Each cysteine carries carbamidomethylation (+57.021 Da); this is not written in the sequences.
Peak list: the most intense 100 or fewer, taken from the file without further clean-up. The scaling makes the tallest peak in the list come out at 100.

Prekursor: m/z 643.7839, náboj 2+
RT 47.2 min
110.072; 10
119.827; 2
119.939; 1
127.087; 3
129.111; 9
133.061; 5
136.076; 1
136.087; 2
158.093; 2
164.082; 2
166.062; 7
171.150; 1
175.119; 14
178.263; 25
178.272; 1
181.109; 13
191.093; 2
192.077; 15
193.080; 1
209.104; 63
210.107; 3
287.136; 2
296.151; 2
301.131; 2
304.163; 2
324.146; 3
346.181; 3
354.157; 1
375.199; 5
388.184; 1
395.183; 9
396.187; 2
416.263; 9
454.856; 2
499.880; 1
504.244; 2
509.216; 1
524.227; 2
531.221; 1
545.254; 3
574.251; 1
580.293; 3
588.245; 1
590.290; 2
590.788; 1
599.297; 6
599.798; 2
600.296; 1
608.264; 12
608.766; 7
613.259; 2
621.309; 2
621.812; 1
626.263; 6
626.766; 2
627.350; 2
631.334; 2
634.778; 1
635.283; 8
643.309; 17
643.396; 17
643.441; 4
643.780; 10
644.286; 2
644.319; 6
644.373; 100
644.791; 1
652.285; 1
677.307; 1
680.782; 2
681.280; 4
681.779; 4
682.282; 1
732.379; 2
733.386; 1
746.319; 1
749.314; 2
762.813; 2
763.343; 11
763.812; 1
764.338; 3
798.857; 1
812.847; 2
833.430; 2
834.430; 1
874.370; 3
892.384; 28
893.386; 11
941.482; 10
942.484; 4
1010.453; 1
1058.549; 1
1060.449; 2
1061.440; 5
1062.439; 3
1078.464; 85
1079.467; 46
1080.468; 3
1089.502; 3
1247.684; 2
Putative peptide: AHWEQMEAER
Certainty: 99%
Elemental formula: C54H79N17O18S
Monoisotopic mass: 1285.5510 Da
Mass error: +1.8 ppm
Share of listed intensity explained: 54%
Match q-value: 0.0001
Ion assignments: {"110.07": "H immonium", "158.09": "y1-NH3", "175.12": "y1", "181.11": "a2", "191.09": "b2-H2O", "209.10": "b2", "210.11": "b2 isotope", "287.14": "y2-NH3", "296.15": "internal-HW-CO", "304.16": "y2", "324.15": "internal-HW", "375.20": "y3", "395.18": "b3", "396.19": "b3 isotope", "504.24": "y4", "524.23": "b4", "531.22": "y8-NH3²⁺", "608.26": "y9²⁺", "608.77": "y9²⁺ isotope", "634.78": "prec-H2O²⁺", "635.28": "y5", "643.78": "prec²⁺", "644.29": "prec²⁺ isotope", "644.79": "prec²⁺ 2nd isotope", "652.29": "b5", "746.32": "y6-NH3", "763.34": "y6", "874.37": "y7-H2O", "892.38": "y7", "893.39": "y7 isotope", "1060.45": "y8-H2O", "1061.44": "y8-NH3", "1062.44": "y8-NH3 isotope", "1078.46": "y8", "1079.47": "y8 isotope", "1080.47": "y8 2nd isotope"}

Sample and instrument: The biological source of the sample is Rhizobium etli CFN 42. Protein digestion was performed with trypsin. Mass spectrometer LTQ, fragmentation HCD.